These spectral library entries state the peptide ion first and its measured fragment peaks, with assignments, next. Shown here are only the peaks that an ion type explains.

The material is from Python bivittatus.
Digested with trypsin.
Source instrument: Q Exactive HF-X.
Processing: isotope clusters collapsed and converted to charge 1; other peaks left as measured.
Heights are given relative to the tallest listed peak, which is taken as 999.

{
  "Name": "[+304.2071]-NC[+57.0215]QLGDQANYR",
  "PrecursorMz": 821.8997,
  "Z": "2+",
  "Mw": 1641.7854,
  "data": [[136.076, 19, "Y immonium"], [158.092, 19, "y1-NH3"], [175.119, 71, "y1"], [305.214, 20, "whole tag"], [321.156, 26, "y2-NH3"], [338.182, 25, "y2"], [419.257, 63, "b1"], [435.198, 27, "y3-NH3"], [452.225, 15, "y3"], [523.262, 23, "y4"], [551.293, 15, "a2"], [579.288, 28, "b2"], [634.294, 32, "y5-NH3"], [651.321, 434, "y5"], [679.351, 16, "a3"], [707.346, 77, "b3"], [766.347, 12, "y6"], [877.452, 23, "b5"], [936.453, 41, "y8"], [992.479, 145, "b6"], [1064.512, 24, "y9"], [1120.538, 30, "b7"], [1191.573, 26, "b8"], [1224.541, 57, "y10"], [1305.620, 15, "b9"], [1642.791, 999, "parent"]]
}
Certainty: 99%

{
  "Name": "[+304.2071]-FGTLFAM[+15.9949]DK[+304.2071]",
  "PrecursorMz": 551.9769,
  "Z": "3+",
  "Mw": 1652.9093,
  "data": [[120.081, 999, "F immonium"], [191.118, 37, "int(FA-CO)"], [219.080, 27, "int(AM[+15.9949])"], [219.113, 27, "int(FA)"], [263.070, 34, "int(M[+15.9949]D)"], [305.214, 106, "whole tag"], [451.320, 371, "y1"], [452.283, 89, "b1"], [509.304, 75, "b2"], [566.348, 451, "y2"], [582.357, 69, "a3"], [592.341, 217, "b3-H2O"], [610.352, 566, "b3"], [649.384, 296, "y3-CH4SO"], [695.441, 131, "a4"], [705.425, 139, "b4-H2O"], [713.382, 163, "y3"], [720.421, 216, "y4-CH4SO"], [723.436, 752, "b4"], [784.420, 68, "y4"], [842.509, 66, "a5"], [867.490, 40, "y5-CH4SO"], [870.504, 194, "b5"], [941.543, 59, "b6"]]
}
Certainty: 99%